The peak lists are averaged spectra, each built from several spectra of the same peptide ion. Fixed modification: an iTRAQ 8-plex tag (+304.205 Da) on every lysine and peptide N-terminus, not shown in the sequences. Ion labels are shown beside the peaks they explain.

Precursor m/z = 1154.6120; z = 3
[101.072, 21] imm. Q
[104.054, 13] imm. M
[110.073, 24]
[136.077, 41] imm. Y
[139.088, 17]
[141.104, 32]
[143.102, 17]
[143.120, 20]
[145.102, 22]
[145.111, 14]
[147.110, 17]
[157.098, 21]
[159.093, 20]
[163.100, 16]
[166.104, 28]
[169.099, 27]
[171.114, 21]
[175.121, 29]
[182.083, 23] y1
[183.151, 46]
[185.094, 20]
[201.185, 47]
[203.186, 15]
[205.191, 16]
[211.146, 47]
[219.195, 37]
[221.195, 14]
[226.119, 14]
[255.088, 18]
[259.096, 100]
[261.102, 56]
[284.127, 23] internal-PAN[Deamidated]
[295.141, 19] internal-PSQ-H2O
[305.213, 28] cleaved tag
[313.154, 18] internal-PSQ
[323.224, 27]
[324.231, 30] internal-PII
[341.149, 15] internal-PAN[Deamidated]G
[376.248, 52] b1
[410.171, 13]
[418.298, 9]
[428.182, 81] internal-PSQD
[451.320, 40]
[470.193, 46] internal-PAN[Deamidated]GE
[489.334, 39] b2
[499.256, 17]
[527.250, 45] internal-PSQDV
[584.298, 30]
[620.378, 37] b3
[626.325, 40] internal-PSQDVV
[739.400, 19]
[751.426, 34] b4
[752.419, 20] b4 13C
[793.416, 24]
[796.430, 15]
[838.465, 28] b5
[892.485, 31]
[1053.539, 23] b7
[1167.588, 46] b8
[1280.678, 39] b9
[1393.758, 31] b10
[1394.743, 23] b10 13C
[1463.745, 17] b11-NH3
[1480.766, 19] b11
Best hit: ALMMSTNNILSPAN[Deamidated]GEPIIVPSQDVVLGLY 0.90
Mods: deamidation on N14 | Protein match: DNA-directed RNA polymerase subunit beta' (rpoC, P0A8T7) | Protein positions: 482-511

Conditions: The analysed material came from Escherichia coli. Peptide fragmentation: HCD.